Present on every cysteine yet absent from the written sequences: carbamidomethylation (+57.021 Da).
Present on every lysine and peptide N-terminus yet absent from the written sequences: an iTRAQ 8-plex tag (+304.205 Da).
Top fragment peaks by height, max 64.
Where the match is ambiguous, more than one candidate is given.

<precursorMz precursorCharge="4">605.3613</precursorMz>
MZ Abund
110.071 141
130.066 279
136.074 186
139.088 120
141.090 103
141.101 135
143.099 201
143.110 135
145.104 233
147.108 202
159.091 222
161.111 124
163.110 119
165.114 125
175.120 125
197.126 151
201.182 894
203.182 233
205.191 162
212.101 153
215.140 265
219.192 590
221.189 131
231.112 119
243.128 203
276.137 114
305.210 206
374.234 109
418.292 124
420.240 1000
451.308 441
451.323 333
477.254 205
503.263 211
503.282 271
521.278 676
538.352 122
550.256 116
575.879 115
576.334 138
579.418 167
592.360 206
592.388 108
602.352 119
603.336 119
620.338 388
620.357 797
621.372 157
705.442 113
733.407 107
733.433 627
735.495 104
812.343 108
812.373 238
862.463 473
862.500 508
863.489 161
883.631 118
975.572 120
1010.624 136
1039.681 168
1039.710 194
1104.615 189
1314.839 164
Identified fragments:
b1	420.240
y1	451.323
b2-H2O	503.282
b2	521.278
y5-NH3²⁺	575.879
a3	592.360
b3-H2O	602.352
b3	620.357
a4	705.442
b4	733.433
y2	883.631
b6	975.572
y4	1039.710
b7	1104.615
y6	1314.839
Best candidate: DTVLELEFQGVKK - 99%
Modified residues: only the fixed ones; Chemical formula: C89[13C]21H184N25[15N]3O31; Monoisotopic mass: 2417.4298 Da; Error: -5.7 ppm; Bond coverage: 9 of 12; Observed mass: 2417.416 Da; Order not fixed by the main ion series: E5-L6, F8-Q9, G10-V11

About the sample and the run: Material from Arachis hypogaea was analysed. The sample: run type: fraction series; material: shell; extract: high-pH reversed-phase peptide fraction; itraq channels: mixed treatment conditions. Enzymatic digestion was performed using trypsin. These spectra were measured on TripleTOF 5600.